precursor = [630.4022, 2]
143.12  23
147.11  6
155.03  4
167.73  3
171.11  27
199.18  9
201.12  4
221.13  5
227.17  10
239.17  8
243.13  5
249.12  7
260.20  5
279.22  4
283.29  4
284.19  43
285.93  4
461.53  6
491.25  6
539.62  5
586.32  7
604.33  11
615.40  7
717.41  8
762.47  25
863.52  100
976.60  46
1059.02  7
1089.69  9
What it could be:
1. GLLITFIELIK | 0.99
Mods: none | Formula: C62H106N12O15 | Calculated monoisotopic mass: 1258.7901 Da | Precursor mass error: -0.2 ppm | Matched intensity: 82% | Bonds covered: 7 of 10 | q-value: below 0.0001 | Protein match: CCR4-NOT transcription complex subunit 1 (CNOT1, A5YKK6) | Position in protein: 2321-2331 | Precursor neutral mass: 1258.790 Da | Termini: one end was not made by the enzyme | Stretches of unproven order: G1-L2, I7-L9
Peak identities:
mz,ion
143.12,a2
147.11,y1
171.11,b2
199.18,int LL-CO
221.13,int TF-CO
227.17,int LL
243.13,int IE
249.12,int TF
260.20,y2
284.19,b3
491.25,int TFIE
615.40,y5
762.47,y6
863.52,y7
976.60,y8
1089.69,y9

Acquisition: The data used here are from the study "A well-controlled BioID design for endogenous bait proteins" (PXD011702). Sample source (organism): Homo sapiens. Sample conditions: strain: HCT116; material: cells; treatment: doxorubicin and biotin; dose: doxorubicin 1 µM; biotin 50 µM; time: 24 h; medium: McCoy's 5A with dialyzed FBS; extract: streptavidin enrichment of biotinylated proteins. Proteins were cut into peptides with trypsin. These spectra were measured on Q Exactive. The peak lists were processed by MaxQuant, which moves fragments of known charge to their 1+ m/z.